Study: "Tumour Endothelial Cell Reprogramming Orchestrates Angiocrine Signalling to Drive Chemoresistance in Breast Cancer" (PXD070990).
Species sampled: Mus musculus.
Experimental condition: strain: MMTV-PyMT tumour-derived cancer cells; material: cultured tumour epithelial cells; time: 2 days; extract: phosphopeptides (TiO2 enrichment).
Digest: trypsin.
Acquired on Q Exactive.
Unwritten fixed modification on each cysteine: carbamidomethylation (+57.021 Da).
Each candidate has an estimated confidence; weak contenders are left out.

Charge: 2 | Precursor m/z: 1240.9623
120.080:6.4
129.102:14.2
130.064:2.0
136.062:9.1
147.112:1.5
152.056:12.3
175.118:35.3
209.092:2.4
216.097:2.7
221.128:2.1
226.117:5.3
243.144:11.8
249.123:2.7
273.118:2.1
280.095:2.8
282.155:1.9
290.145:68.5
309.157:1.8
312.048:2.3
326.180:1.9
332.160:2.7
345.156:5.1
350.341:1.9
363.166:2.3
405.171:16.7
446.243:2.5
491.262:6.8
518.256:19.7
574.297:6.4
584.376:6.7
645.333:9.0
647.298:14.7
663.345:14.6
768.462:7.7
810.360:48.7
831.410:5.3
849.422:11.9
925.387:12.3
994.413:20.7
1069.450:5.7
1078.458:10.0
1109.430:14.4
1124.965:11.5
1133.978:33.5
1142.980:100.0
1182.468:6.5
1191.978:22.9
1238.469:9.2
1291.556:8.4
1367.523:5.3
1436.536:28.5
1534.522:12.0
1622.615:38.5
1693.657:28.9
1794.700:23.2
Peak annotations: 175.12 [y1 +R]; 290.15 [y2 +D]; 405.17 [y3 +D]; 518.26 [y4 +I]; 647.30 [y5 +E]; 810.36 [y6 +Y]; 925.39 [y7 +D]; 243.14 [b2 +KN]; 491.26 [b4 +TF]; 663.35 [b6 +TA]; 849.42 [b7 +W]; 273.12 [y2-NH3]; 994.41 [y8-H3PO4]; 1109.43 [y9-H3PO4]; 1238.47 [y10-H3PO4]; 1367.52 [y11-H3PO4]; 1534.52 [y12-H3PO4]; 226.12 [b2-NH3]; 326.18 [b3-H2O]; 574.30 [b5-H2O]; 645.33 [b6-H2O]; 831.41 [b7-H2O]; 1291.56 [b11-H3PO4]; 1191.98 [precursor-H3PO4++]; 216.10 [int. NT]; 221.13 [int. TF-CO]; 249.12 [int. TF]; 345.16 [int. NTF-H2O]; 363.17 [int. NTF]; 120.08 [imm F]
Match: KNTFTAWS[Phospho]EEDS[Phospho]DYEIDDR
Probability: 99%
Other contenders: none
Modifications: phosphorylation on S8 and phosphorylation on S12
Chemical formula: C99H143N25O46P2
Theoretical neutral mass: 2479.9094 Da
Mass error: +0.3 ppm
Explained intensity: 53%
Bond coverage: 11 of 18
Protein: La-related protein 1 (Larp1, Q6ZQ58)
Taxon: Mus musculus